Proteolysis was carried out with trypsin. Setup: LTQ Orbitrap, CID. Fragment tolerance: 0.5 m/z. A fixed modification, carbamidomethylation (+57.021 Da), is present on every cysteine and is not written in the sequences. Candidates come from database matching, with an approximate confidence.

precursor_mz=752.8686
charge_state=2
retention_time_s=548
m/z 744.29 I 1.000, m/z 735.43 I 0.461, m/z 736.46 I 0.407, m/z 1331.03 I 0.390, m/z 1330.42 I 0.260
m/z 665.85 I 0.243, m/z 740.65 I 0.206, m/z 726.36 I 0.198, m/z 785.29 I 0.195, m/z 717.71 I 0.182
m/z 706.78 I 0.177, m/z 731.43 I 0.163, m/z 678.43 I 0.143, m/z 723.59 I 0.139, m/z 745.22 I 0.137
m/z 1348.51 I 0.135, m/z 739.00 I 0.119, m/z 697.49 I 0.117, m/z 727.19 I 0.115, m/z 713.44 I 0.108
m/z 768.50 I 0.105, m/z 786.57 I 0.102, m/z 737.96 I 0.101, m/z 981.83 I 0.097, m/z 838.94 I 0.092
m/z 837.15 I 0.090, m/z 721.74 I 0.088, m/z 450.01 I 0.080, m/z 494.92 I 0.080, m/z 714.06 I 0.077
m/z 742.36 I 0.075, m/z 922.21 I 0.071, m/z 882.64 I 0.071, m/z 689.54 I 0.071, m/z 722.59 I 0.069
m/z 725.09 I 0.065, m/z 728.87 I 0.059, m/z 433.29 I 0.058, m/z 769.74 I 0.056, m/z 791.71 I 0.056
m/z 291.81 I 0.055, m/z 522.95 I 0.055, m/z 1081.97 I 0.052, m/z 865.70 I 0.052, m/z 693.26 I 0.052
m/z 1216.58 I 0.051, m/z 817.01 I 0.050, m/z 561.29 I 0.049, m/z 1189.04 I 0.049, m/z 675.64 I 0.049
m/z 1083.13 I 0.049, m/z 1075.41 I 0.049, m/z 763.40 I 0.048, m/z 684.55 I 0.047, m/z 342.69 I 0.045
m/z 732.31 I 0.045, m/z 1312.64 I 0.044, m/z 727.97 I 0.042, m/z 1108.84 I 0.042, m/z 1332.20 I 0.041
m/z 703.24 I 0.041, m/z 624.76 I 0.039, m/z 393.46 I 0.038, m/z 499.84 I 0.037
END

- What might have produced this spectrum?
  SAGYQVNTTHRDR 0.99

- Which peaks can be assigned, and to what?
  {"y7(2+)": 450.01, "y8(2+)": 499.84, "b12(2+)": 665.85, "b7-NH3": 703.24, "y6": 785.29, "b9": 922.21, "b12-H2O": 1312.64, "b12": 1330.42}

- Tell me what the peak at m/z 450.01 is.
  m/z 450.01 is identified as y7(2+), representing the last 7 residues (NTTHRDR), charge 2+.

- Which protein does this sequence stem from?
  UPF0042 nucleotide-binding protein (C8U37_106123, A0A2T5IME8), residues 274 to 286.

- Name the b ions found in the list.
  b9 and b12.